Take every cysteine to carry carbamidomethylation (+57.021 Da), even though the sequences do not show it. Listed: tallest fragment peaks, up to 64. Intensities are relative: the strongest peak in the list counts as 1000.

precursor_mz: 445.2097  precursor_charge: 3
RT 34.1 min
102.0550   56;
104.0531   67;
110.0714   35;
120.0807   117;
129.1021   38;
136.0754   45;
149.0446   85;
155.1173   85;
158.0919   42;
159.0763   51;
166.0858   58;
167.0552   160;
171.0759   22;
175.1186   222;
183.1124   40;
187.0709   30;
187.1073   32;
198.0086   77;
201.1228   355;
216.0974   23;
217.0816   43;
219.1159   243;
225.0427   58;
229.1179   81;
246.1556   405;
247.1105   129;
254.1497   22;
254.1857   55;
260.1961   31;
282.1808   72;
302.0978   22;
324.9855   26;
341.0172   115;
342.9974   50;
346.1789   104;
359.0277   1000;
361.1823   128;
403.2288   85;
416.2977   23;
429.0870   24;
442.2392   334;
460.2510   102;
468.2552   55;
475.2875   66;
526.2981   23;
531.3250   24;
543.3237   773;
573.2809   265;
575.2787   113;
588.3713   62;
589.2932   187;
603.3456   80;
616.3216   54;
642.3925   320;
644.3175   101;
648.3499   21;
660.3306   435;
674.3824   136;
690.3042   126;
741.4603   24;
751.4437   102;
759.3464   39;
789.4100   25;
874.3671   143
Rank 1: GRLDMADDVDAR (near certain, 99%)
Modified residues: none | Chemical formula: C52H88N18O21S | Cleavages seen: 8 of 11 | Precursor neutral mass: 1332.607 Da | Stretches of unproven order: G1-D4
Peak annotations: 175.1186 = y(1) +R, 246.1556 = y(2) +A, 361.1823 = y(3) +D, 460.2510 = y(4) +V, 575.2787 = y(5) +D, 690.3042 = y(6) +D, 442.2392 = b(4), 573.2809 = b(5) +M, 644.3175 = b(6) +A, 759.3464 = b(7) +D, 874.3671 = b(8) +D, 158.0919 = y(1)-NH3, 616.3216 = a(6), 302.0978 = internal ADD, 104.0531 = immonium M
Likely interfering peptide: M(+15.99)VVPSALR (2+), giving 247.1105 = b(2), 346.1789 = b(3), 543.3237 = y(5), 642.3925 = y(6), 741.4603 = y(7)

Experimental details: Taxon: Schistosoma mansoni. Sample details: material: esophageal fragment of adult worm; time: adult, 45 days after mouse infection. The protease here was trypsin. The peptides were measured on Q Exactive HF.